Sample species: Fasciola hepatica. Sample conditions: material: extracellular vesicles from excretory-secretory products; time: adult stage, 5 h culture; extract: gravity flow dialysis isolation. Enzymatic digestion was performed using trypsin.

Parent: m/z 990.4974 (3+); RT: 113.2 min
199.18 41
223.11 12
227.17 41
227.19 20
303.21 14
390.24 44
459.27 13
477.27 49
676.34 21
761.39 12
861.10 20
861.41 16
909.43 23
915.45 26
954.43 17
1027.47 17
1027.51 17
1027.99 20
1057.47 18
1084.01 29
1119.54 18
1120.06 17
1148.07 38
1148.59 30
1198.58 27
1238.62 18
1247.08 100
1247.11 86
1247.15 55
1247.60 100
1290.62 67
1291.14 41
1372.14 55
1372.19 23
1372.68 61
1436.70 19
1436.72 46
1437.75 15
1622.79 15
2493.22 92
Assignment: LIYSPTGALNTDTADIRNVYDAAC(+57.02)AGVK (highly likely, 90%)
Modifications: carbamidomethylation on C24; Elemental formula: C128H205N35O44S; Calculated monoisotopic mass: 2968.4600 Da; Bonds covered: 13 of 27; Measured neutral mass: 2968.470 Da; Order taken from the database: N10-T13, A14-D15, I16-V19, Y20-D21, A22-A25, G26-K28
Fragment ions: a2 = 199.18; y3 = 303.21; b3 = 390.24; b4 = 477.27; y7 = 676.34; y9 = 954.43; y19²⁺ = 1027.47; y20²⁺ = 1084.01; y21²⁺ = 1119.54; y22²⁺ = 1148.07; y23²⁺ = 1198.58; y24²⁺ = 1247.11; y25²⁺ = 1290.62; y26²⁺ = 1372.14; y13 = 1436.72; y15 = 1622.79; y24 = 2493.22